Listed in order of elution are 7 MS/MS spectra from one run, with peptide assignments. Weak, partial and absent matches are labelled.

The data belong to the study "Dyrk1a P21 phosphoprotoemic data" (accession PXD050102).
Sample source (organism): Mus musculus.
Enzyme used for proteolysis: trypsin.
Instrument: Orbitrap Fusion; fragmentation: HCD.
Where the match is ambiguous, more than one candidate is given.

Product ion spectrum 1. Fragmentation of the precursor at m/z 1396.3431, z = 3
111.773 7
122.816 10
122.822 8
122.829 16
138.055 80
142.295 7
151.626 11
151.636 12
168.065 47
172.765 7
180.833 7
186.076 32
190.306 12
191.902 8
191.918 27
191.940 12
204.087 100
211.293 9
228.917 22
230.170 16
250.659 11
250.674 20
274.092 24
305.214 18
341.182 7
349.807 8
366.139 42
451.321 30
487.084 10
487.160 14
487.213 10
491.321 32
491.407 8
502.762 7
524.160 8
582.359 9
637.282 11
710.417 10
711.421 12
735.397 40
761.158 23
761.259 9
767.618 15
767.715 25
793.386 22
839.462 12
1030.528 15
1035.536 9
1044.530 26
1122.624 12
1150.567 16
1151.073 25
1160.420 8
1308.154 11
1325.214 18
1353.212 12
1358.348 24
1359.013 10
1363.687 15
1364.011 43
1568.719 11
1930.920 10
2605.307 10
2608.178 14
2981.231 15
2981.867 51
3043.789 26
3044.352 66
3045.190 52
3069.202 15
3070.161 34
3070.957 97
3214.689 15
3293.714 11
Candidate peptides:
1. (tmtpro)-SNTQPSSC(cam)SSEVSK(tmtpro)PDGAGEGPAQSLT(ph)EQMK(tmtpro) (confidence 50%)
2. (tmtpro)-SNTQPSSC(cam)SSEVSK(tmtpro)PDGAGEGPAQS(ph)LTEQMK(tmtpro) (confidence 40%)
Labelled peaks for the first candidate:
451.32	y(1)
582.36	y(2)
710.42	y(3)
839.46	y(4)
735.40	b(4)
1568.72	b(12)
1044.53	b(14)^2
1150.57	b(16)^2
1122.62	y(7)-H3PO4
1035.54	b(14)-H2O^2
1363.69	p-H3PO4^3
305.21	intact tag
1151.07	b(16)^2+i
1364.01	p-H3PO4^3+i

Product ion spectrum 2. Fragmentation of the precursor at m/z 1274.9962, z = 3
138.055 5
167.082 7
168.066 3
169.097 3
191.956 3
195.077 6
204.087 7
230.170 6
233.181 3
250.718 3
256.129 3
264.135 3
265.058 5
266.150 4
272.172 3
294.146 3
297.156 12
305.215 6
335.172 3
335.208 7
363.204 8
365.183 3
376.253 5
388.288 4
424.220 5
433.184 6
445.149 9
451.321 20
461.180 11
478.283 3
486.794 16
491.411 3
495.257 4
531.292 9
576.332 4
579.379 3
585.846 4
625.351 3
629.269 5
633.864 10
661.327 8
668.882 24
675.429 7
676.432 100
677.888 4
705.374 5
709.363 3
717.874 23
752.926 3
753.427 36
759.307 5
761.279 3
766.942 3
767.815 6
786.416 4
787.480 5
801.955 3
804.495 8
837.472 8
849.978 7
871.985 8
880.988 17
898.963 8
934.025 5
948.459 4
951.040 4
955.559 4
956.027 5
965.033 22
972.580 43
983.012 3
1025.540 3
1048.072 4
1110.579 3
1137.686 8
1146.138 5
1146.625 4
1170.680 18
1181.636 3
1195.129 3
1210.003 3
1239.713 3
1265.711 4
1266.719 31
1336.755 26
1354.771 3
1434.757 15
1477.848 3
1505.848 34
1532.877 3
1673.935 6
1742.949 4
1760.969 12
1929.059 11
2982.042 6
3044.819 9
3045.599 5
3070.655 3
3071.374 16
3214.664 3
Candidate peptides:
1. (tmtpro)-AAEEK(tmtpro)EPAAPASPAPS(ph)PVPS(ph)PTPAQPQK(tmtpro) (confidence 99%)
Labelled peaks:
451.32	y(1)
579.38	y(2)
676.43	y(3)
804.50	y(4)
972.58	y(6)
486.79	y(6)^2
1170.68	y(8)
585.85	y(8)^2
717.87	y(10)^2
376.25	b(1)
576.33	b(3)
705.37	b(4)
1137.69	b(5)
1266.72	b(6)
633.86	b(6)^2
1505.85	b(9)
753.43	b(9)^2
801.96	b(10)^2
1673.94	b(11)
837.47	b(11)^2
1760.97	b(12)
880.99	b(12)^2
1929.06	b(14)
965.03	b(14)^2
1195.13	b(18)^2
955.56	y(6)-NH3
478.28	y(6)-NH3^2
1239.71	y(9)-H3PO4
1336.76	y(10)-H3PO4
668.88	y(10)-H3PO4^2
709.36	y(10)-NH3^2
1532.88	y(12)-H3PO4
766.94	y(12)-H3PO4^2
898.96	y(14)-H3PO4^2
983.01	y(16)-H3PO4^2
1110.58	y(19)-H3PO4^2
625.35	b(6)-NH3^2
1742.95	b(12)-H2O
871.99	b(12)-H2O^2
956.03	b(14)-H2O^2
1048.07	b(16)-H3PO4^2
1146.14	b(18)-H3PO4^2
1477.85	a(9)
169.10	int(PA)
256.13	int(PAS)
265.06	int(PS(ph))
266.15	int(PAP)
297.16	int(PAQ)
424.22	int(PASPA)
461.18	int(PS(ph)PV)
495.26	int(PTPAQ)
629.27	int(PAPS(ph)PV)
305.22	intact tag

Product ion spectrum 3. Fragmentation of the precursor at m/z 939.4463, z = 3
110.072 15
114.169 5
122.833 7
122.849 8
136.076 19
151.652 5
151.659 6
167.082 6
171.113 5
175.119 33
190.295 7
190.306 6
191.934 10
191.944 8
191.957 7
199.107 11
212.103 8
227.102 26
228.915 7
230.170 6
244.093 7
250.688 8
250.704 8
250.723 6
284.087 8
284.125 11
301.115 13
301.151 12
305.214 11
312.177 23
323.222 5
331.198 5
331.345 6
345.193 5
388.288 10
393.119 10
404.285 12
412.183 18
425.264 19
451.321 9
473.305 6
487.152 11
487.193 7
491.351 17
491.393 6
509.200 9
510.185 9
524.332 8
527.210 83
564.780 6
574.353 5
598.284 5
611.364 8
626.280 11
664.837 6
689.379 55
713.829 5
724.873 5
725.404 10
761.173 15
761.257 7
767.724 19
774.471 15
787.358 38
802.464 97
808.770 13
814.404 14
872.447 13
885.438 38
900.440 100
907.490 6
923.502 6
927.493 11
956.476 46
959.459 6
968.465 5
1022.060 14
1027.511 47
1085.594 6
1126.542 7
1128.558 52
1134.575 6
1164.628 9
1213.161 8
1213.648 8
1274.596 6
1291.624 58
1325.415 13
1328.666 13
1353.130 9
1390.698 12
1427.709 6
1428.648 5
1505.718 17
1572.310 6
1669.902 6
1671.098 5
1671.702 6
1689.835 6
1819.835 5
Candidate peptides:
1. (tmtpro)-VS(ph)TDLPEGQDVYTAAC(cam)NSVIHR (confidence 80%)
2. (tmtpro)-VST(ph)DLPEGQDVYTAAC(cam)NSVIHR (confidence 15%)
Labelled peaks for the first candidate:
175.12	y(1)
312.18	y(2)
425.26	y(3)
524.33	y(4)
611.36	y(5)
725.40	y(6)
885.44	y(7)
956.48	y(8)
1027.51	y(9)
1128.56	y(10)
564.78	y(10)^2
1291.62	y(11)
1390.70	y(12)
1505.72	y(13)
1819.84	y(16)
404.29	b(1)
787.36	b(4)
900.44	b(5)
1126.54	b(7)
1274.60	y(11)-NH3
473.31	b(2)-H3PO4
574.35	b(3)-H3PO4
689.38	b(4)-H3PO4
802.46	b(5)-H3PO4
1085.59	b(8)-H3PO4
1213.65	b(9)-H3PO4
1328.67	b(10)-H3PO4
872.45	a(5)
199.11	int(PE-CO)
227.10	int(PE)
244.09	int(QD)
284.13	int(PEG)
301.12	int(GQD)
301.15	int(NSV)
412.18	int(PEGQ)
527.21	int(PEGQD)
626.28	int(PEGQDV)
110.07	imm H
136.08	imm Y
305.21	intact tag

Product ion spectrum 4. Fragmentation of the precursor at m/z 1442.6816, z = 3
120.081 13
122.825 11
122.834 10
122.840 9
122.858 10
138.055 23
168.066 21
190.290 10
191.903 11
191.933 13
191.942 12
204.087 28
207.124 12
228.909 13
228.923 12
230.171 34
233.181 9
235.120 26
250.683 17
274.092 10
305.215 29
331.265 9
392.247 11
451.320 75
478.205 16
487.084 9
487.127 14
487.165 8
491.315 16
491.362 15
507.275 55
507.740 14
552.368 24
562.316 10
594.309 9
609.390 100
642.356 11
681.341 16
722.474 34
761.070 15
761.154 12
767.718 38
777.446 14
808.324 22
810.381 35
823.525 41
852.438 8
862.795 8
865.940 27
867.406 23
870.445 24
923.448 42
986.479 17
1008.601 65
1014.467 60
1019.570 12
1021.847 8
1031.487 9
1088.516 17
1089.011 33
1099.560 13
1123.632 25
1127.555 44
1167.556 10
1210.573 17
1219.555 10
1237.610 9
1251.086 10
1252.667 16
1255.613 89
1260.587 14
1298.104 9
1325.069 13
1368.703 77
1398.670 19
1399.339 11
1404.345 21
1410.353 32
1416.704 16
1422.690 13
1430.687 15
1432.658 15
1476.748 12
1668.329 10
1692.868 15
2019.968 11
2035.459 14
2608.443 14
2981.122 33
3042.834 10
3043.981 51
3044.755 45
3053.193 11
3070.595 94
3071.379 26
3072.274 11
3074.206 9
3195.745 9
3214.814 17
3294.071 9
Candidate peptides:
1. (tmtpro)-SDSSEGFLQLPHQDSQDSSSVGSNS(ph)LEDGQTLGTK(tmtpro) (confidence 45%)
2. (tmtpro)-SDSSEGFLQLPHQDSQDSSSVGS(ph)NSLEDGQTLGTK(tmtpro) (confidence 30%)
3. (tmtpro)-SDSSEGFLQLPHQDSQDSSS(ph)VGSNSLEDGQTLGTK(tmtpro) (confidence 5%)
4. (tmtpro)-SDSSEGFLQLPHQDSQDSS(ph)SVGSNSLEDGQTLGTK(tmtpro) (confidence 5%)
Labelled peaks for the first candidate:
451.32	y(1)
552.37	y(2)
609.39	y(3)
722.47	y(4)
823.53	y(5)
1008.60	y(7)
1123.63	y(8)
562.32	y(8)^2
1252.67	y(9)
3071.38	y(26)
392.25	b(1)
507.28	b(2)
594.31	b(3)
681.34	b(4)
810.38	b(5)
867.41	b(6)
1014.47	b(7)
1127.56	b(8)
1255.61	b(9)
1368.70	b(10)
865.94	b(13)^2
923.45	b(14)^2
1088.52	b(17)^2
1692.87	y(14)-H3PO4
1430.69	y(25)-H3PO4^2
1237.61	b(9)-H2O
986.48	a(7)
1099.56	a(8)
207.12	int(PH-CO)
235.12	int(PH)
478.21	int(PHQD)
120.08	imm F
305.22	intact tag
1089.01	b(17)^2+i

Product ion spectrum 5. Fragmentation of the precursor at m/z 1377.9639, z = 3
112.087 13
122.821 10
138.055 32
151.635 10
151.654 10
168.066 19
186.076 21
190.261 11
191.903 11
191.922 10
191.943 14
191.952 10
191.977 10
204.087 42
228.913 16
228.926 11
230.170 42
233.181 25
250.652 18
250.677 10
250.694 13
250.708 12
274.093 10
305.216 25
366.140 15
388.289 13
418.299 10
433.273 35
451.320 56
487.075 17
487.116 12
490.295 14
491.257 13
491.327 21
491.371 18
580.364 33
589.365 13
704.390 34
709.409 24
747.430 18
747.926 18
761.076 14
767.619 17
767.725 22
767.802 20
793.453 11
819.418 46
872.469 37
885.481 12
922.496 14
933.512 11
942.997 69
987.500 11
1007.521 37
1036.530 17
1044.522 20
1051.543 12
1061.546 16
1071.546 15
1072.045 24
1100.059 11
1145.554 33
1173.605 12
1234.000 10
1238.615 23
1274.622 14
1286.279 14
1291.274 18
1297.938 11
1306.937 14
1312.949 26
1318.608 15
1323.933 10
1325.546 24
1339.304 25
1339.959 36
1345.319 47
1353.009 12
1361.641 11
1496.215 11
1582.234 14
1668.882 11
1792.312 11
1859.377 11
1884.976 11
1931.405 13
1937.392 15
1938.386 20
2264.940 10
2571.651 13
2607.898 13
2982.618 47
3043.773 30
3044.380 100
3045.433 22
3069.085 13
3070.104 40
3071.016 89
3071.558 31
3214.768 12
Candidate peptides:
1. (tmtpro)-QGVDDIEK(tmtpro)FEDEGAGFEES(ph)SETGDYEEK(tmtpro) (confidence 95%)
Labelled peaks:
451.32	y(1)
580.36	y(2)
709.41	y(3)
872.47	y(4)
987.50	y(5)
1044.52	y(6)
1145.55	y(7)
1274.62	y(8)
1361.64	y(9)
433.27	b(1)
490.30	b(2)
589.37	b(3)
704.39	b(4)
819.42	b(5)
1061.55	b(7)
747.43	b(8)^2
885.48	b(10)^2
1884.98	b(11)
943.00	b(11)^2
1007.52	b(12)^2
1071.55	b(14)^2
1100.06	b(15)^2
1173.61	b(16)^2
1792.31	b(27)-H3PO4^2
1345.32	p-H3PO4^3
305.22	intact tag
747.93	b(8)^2+i
1072.05	b(14)^2+i

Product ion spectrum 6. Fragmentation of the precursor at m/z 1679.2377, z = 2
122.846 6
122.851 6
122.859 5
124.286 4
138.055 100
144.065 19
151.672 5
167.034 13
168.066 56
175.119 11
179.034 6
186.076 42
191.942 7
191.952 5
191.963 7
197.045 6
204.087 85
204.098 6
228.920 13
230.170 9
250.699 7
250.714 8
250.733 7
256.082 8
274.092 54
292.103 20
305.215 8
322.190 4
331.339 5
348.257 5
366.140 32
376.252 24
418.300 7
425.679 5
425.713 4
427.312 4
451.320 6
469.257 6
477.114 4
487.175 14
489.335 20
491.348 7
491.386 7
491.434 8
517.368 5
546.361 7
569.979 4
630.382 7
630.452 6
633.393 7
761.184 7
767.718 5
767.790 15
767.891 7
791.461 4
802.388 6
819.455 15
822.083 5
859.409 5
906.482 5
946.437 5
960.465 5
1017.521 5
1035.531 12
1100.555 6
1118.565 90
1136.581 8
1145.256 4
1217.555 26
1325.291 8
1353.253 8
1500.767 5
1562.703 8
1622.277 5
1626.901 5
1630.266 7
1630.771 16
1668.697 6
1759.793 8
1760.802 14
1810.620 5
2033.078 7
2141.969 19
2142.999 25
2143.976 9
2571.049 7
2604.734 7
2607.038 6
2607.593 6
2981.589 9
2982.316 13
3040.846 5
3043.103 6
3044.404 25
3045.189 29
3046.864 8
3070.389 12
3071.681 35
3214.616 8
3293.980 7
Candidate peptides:
1. (tmtpro)-AIGSGESET(ph)PPSTPTSQEPSSSGGFEFFR (confidence 45%)
2. (tmtpro)-AIGSGESETPPST(ph)PTSQEPSSSGGFEFFR (confidence 25%)
3. (tmtpro)-AIGSGESETPPS(ph)TPTSQEPSSSGGFEFFR (confidence 15%)
Labelled peaks for the first candidate:
175.12	y(1)
322.19	y(2)
469.26	y(3)
802.39	y(6)
859.41	y(7)
946.44	y(8)
1217.56	y(11)
1759.79	y(16)
2141.97	y(20)
2982.32	y(28)
376.25	b(1)
489.34	b(2)
546.36	b(3)
633.39	b(4)
819.46	b(6)
906.48	b(7)
1035.53	b(8)
1017.52	b(8)-H2O
1118.57	b(9)-H3PO4
1500.77	b(13)-H3PO4
348.26	a(1)
791.46	a(6)
1630.27	p-H3PO4^2
305.22	intact tag
1630.77	p-H3PO4^2+i
1760.80	y(16)+i

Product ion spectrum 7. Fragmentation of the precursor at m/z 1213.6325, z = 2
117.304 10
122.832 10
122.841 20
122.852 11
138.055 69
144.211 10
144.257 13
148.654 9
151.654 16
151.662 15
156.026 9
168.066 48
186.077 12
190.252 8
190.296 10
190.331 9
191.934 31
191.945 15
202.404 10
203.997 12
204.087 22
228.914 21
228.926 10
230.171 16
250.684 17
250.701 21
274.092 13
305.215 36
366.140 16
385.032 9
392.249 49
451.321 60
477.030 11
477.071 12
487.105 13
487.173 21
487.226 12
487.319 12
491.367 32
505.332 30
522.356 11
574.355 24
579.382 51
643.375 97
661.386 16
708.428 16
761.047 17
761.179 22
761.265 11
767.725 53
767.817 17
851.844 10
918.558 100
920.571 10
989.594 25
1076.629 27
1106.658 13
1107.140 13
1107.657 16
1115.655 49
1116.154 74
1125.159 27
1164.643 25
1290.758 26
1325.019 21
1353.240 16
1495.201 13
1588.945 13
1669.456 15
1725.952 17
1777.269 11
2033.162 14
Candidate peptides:
1. (tmtpro)-SLS(ph)SPT(ph)VTLSAPLEGAK(tmtpro) (confidence 40%)
2. (tmtpro)-SLSS(ph)PT(ph)VTLSAPLEGAK(tmtpro) (confidence 40%)
3. (tmtpro)-SLS(ph)S(ph)PTVTLSAPLEGAK(tmtpro) (confidence 10%)
Labelled peaks for the first candidate:
451.32	y(1)
522.36	y(2)
579.38	y(3)
708.43	y(4)
918.56	y(6)
989.59	y(7)
1076.63	y(8)
1290.76	y(10)
392.25	b(1)
505.33	b(2)
487.32	b(2)-H2O
574.36	b(3)-H3PO4
661.39	b(4)-H3PO4
1164.64	p-H3PO4^2
305.22	intact tag